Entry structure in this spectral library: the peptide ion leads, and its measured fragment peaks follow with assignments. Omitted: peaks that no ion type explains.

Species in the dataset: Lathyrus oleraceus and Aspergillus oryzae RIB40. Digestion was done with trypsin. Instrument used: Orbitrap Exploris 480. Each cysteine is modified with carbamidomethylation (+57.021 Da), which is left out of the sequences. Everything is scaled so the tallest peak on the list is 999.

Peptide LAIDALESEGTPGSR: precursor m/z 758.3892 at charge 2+
157.134; 284 = a_2
185.129; 479 = b_2
300.157; 451 = int AID
371.193; 518 = int AIDA
399.195; 179 = y_4-NH3
413.247; 265 = b_4
416.227; 742 = y_4
484.279; 441 = b_5
574.299; 406 = y_6
790.366; 780 = y_8
919.418; 999 = y_9
1032.499; 697 = y_10
1103.529; 448 = y_11
1218.567; 598 = y_12
1331.657; 197 = y_13
ID confidence: 99%

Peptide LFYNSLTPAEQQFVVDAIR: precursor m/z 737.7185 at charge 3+
120.081; 551 = imm F
136.077; 210 = imm Y
141.103; 89 = int PA-CO
169.098; 210 = int PA
175.120; 197 = y_1
201.124; 137 = int SL
233.165; 257 = a_2
261.161; 288 = b_2
278.114; 138 = int YN
298.140; 187 = int PAE
315.168; 161 = int NSL
359.240; 360 = y_3
416.214; 109 = int NSLT
426.199; 213 = int PAEQ
465.263; 143 = y_8-H2O++
474.268; 384 = y_4
529.298; 102 = y_9-H2O++
554.258; 252 = int PAEQQ
573.338; 862 = y_5
672.404; 683 = y_6
678.349; 124 = y_12-NH3++
678.855; 138 = y_12-NH3++ isotope
686.860; 318 = y_12++
819.471; 999 = y_7
821.434; 201 = b_7-H2O
822.413; 208 = b_7-NH3
839.433; 138 = b_7
930.512; 94 = y_8-NH3
947.536; 435 = y_8
1075.590; 203 = y_9
1204.629; 115 = y_10
1275.675; 96 = y_11
1372.713; 198 = y_12
ID confidence: 99%

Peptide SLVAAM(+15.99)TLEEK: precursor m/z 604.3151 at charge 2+
129.103; 47 = y_1-H2O
130.087; 44 = y_1-NH3
143.119; 81 = int VA-CO
147.114; 83 = y_1
171.114; 108 = int VA
173.129; 999 = a_2
201.123; 846 = b_2
258.145; 57 = y_2-H2O
276.156; 75 = y_2
300.191; 204 = b_3
387.190; 61 = y_3-H2O
419.207; 45 = y_7++
454.725; 46 = y_8++
504.257; 71 = y_9++
518.284; 67 = y_4
619.332; 102 = y_5
702.370; 43 = y_6-CH4SO
766.363; 113 = y_6
773.410; 119 = y_7-CH4SO
837.407; 300 = y_7
844.443; 241 = y_8-CH4SO
908.439; 469 = y_8
943.514; 120 = y_9-CH4SO
1007.505; 294 = y_9
ID confidence: 99%

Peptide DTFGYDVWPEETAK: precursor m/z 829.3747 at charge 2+
120.081; 631 = imm F
136.076; 141 = imm Y
147.113; 68 = y_1
189.087; 112 = a_2
199.071; 48 = b_2-H2O
205.097; 47 = int FG
217.081; 140 = b_2
319.197; 69 = y_3
336.119; 68 = int GYD
346.139; 168 = b_3-H2O
356.146; 70 = int PEE
421.172; 178 = b_4
448.241; 75 = y_4
457.191; 57 = int PEET
483.186; 120 = int FGYD
577.284; 52 = y_5
584.235; 50 = b_5
656.331; 55 = y_6-H2O
674.337; 999 = y_6
699.261; 51 = b_6
860.415; 656 = y_7
959.485; 165 = y_8
1074.510; 393 = y_9
1237.572; 146 = y_10
1294.595; 296 = y_11
1441.673; 45 = y_12
ID confidence: 99%